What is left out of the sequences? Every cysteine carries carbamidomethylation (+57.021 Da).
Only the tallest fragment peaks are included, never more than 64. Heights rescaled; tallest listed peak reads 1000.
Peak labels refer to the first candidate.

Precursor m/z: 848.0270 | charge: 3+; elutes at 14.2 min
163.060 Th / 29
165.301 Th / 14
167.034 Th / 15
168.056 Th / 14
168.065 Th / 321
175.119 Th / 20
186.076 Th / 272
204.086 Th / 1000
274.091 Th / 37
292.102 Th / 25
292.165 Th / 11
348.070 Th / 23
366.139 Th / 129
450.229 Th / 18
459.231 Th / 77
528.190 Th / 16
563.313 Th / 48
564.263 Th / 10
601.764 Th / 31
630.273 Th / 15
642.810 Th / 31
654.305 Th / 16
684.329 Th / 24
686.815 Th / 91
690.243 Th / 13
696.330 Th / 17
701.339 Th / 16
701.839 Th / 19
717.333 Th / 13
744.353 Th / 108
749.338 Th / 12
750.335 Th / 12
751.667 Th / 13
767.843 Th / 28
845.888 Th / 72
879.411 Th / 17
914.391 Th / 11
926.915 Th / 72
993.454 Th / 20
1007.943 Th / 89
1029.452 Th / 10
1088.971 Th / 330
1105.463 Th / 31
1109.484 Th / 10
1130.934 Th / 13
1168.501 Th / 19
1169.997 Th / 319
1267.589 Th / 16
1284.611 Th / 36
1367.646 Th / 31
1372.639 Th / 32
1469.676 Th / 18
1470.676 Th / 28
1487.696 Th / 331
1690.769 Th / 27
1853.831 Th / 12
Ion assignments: 175.119 is y1, 450.229 is y4, 563.313 is y5, 879.411 is y8, 993.454 is y9, 292.165 is b2, 168.065 is ox HexNAc-2H2O, 186.076 is ox HexNAc-H2O, 204.086 is ox HexNAc, 366.139 is ox HexHexNAc, 528.190 is ox Hex2HexNAc, 564.263 is Y2³⁺, 642.810 is Y0²⁺, 744.353 is Y1²⁺, 845.888 is Y2²⁺, 926.915 is Y3²⁺, 1007.943 is Y4²⁺, 1088.971 is Y5²⁺, 1284.611 is Y0, 1487.696 is Y1, 1690.769 is Y2
Best match: YKNNSDISSTR with an N-glycan of about 1257 Da, composition not settled 90%

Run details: The digest was prepared with trypsin. Acquired with HCD fragmentation.